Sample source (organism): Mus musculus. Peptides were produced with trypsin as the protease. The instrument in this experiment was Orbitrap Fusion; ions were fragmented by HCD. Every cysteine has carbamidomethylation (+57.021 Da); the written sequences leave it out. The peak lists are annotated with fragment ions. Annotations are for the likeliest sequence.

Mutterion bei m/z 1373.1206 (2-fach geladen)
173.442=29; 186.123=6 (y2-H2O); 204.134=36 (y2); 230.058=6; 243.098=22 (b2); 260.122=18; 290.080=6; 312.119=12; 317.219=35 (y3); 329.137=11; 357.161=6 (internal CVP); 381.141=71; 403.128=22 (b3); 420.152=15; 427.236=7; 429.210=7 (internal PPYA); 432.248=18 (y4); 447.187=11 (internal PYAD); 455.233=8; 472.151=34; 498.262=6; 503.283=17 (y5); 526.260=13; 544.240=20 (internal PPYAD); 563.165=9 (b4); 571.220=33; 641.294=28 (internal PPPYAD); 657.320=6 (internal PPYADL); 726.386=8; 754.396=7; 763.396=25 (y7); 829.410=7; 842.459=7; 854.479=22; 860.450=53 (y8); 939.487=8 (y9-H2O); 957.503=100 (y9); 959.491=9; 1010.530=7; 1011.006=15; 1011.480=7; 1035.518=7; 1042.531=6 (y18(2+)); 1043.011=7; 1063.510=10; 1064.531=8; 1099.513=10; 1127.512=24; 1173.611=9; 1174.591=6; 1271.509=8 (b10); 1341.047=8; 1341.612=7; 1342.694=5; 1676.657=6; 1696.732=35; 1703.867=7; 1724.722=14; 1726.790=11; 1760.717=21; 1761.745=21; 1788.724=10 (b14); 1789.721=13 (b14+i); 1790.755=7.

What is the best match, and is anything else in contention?
(+42.01)-AECCVPVCPRPM(+15.99)CIPPPYADLGK - 0.99

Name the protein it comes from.
Non-selective voltage-gated ion channel VDAC2 (Vdac2, Q60930), residues 2 to 24.

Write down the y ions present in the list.
y2, y3, y4, y5, y7, y8, y9 and y18.

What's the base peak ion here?
Identity of m/z 957.503: y9 - the last 9 residues (PPPYADLGK), charge 1+.